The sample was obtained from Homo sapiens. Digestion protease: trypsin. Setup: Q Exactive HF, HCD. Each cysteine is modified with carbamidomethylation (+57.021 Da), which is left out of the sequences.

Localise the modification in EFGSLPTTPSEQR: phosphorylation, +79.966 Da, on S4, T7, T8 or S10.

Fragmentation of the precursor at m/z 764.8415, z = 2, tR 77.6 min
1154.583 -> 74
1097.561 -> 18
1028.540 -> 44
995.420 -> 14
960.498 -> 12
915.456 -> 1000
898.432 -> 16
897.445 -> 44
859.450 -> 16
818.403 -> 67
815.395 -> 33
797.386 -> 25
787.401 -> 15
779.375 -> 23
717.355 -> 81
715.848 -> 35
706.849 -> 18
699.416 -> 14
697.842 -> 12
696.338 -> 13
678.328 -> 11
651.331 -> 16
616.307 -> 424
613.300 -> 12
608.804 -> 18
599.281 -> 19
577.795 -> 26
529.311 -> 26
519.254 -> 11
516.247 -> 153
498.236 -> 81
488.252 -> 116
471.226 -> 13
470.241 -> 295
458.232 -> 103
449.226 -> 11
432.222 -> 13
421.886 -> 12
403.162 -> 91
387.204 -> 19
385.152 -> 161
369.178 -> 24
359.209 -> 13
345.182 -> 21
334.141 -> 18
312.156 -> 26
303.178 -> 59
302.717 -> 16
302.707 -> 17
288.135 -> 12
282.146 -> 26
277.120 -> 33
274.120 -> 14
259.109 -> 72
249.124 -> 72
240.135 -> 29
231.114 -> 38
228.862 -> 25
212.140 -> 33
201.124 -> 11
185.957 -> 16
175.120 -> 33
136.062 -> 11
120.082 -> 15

Evidence: y8++ at 458.232, y7 at 818.403 and y8 at 915.456. Fits S4. Does not fit T7. Modification at S4 explains y8++ at 458.232, y6 at 717.355 and y8 at 915.456; modification at T8 does not. Fits S4, not S10: y8++ at 458.232, y5 at 616.307 and y8 at 915.456. Localized to S4: EFGS(ph)LPTTPSEQR.

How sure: high
Marked peaks:
| m/z | ion |
|---|---|
| 120.082 | imm F |
| 175.120 | y1 |
| 249.124 | a2 |
| 259.109 | b2-H2O |
| 277.120 | b2 |
| 303.178 | y2 |
| 334.141 | b3 |
| 403.162 | b4-H3PO4 |
| 432.222 | y3 |
| 449.226 | y8-H2O++ |
| 458.232 | y8++ |
| 516.247 | b5-H3PO4 |
| 519.254 | y4 |
| 577.795 | y11-H3PO4++ |
| 599.281 | y5-NH3 |
| 613.300 | b6-H3PO4 |
| 616.307 | y5 |
| 651.331 | y12-H3PO4++ |
| 715.848 | parent-H3PO4++ |
| 717.355 | y6 |
| 815.395 | b8-H3PO4 |
| 818.403 | y7 |
| 897.445 | y8-H2O |
| 898.432 | y8-NH3 |
| 915.456 | y8 |
| 1028.540 | y9 |
| 1097.561 | y10-H3PO4 |
| 1154.583 | y11-H3PO4 |